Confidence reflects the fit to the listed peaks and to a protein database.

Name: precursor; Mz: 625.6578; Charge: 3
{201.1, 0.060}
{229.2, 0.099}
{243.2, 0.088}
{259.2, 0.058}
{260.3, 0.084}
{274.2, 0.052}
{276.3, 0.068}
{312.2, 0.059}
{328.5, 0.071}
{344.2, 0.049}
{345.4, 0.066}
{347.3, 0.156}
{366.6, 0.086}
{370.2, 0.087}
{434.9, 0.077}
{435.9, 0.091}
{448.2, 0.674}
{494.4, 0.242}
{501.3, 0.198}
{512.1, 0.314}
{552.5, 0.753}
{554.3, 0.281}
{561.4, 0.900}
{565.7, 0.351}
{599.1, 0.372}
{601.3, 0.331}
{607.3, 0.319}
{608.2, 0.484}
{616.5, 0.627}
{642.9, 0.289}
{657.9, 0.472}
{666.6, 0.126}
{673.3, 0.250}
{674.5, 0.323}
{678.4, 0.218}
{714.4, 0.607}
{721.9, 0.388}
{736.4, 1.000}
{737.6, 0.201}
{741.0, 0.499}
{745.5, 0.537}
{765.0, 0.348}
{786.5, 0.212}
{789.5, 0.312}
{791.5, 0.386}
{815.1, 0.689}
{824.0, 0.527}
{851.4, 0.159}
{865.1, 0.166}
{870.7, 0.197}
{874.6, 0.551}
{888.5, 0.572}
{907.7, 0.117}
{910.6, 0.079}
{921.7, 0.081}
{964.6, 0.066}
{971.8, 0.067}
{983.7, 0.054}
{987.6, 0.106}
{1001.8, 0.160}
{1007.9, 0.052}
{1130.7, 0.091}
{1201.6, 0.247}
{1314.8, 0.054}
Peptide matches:
#1 VEISDESQIEALLTAEK (0.50)
#2 VEISDESQLEALLTAEK (0.50)
Mass alone cannot separate the I and L versions.
Fragment matches for the leading candidate:
{201.1, 0.060} = a2
{229.2, 0.099} = b2
{243.2, 0.088} = n/a
{259.2, 0.058} = y2-NH3
{260.3, 0.084} = n/a
{274.2, 0.052} = n/a
{276.3, 0.068} = y2
{312.2, 0.059} = n/a
{328.5, 0.071} = n/a
{344.2, 0.049} = n/a
{345.4, 0.066} = n/a
{347.3, 0.156} = y3
{366.6, 0.086} = n/a
{370.2, 0.087} = n/a
{434.9, 0.077} = n/a
{435.9, 0.091} = b8-H2O^2
{448.2, 0.674} = y4
{494.4, 0.242} = y9^2
{501.3, 0.198} = b9^2
{512.1, 0.314} = n/a
{552.5, 0.753} = n/a
{554.3, 0.281} = n/a
{561.4, 0.900} = y5
{565.7, 0.351} = b10^2
{599.1, 0.372} = n/a
{601.3, 0.331} = b11^2
{607.3, 0.319} = n/a
{608.2, 0.484} = n/a
{616.5, 0.627} = n/a
{642.9, 0.289} = n/a
{657.9, 0.472} = b12^2
{666.6, 0.126} = y12^2
{673.3, 0.250} = b6
{674.5, 0.323} = y6
{678.4, 0.218} = n/a
{714.4, 0.607} = b13^2
{721.9, 0.388} = n/a
{736.4, 1.000} = n/a
{737.6, 0.201} = n/a
{741.0, 0.499} = n/a
{745.5, 0.537} = y7
{765.0, 0.348} = b14^2
{786.5, 0.212} = n/a
{789.5, 0.312} = n/a
{791.5, 0.386} = b15-H2O^2
{815.1, 0.689} = n/a
{824.0, 0.527} = y15^2
{851.4, 0.159} = n/a
{865.1, 0.166} = b16^2
{870.7, 0.197} = n/a
{874.6, 0.551} = y8
{888.5, 0.572} = b8 or y16^2
{907.7, 0.117} = n/a
{910.6, 0.079} = n/a
{921.7, 0.081} = n/a
{964.6, 0.066} = n/a
{971.8, 0.067} = n/a
{983.7, 0.054} = n/a
{987.6, 0.106} = y9
{1001.8, 0.160} = n/a
{1007.9, 0.052} = n/a
{1130.7, 0.091} = n/a
{1201.6, 0.247} = b11
{1314.8, 0.054} = n/a

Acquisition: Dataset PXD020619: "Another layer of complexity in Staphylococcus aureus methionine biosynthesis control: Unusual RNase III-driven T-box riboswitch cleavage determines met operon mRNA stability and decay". Source organism: Staphylococcus aureus subsp. aureus str. Newman. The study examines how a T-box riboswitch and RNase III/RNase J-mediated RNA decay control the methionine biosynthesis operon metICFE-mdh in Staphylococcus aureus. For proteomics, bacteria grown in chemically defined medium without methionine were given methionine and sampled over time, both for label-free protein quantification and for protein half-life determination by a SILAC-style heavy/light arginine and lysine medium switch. Sample details: strain: Newman; material: cells; medium: chemically defined medium without methionine; treatment: methionine addition after methionine deprivation; dose: 10 mM methionine. enzyme=trypsin. The fragment scans are low resolution (about ±0.5 m/z).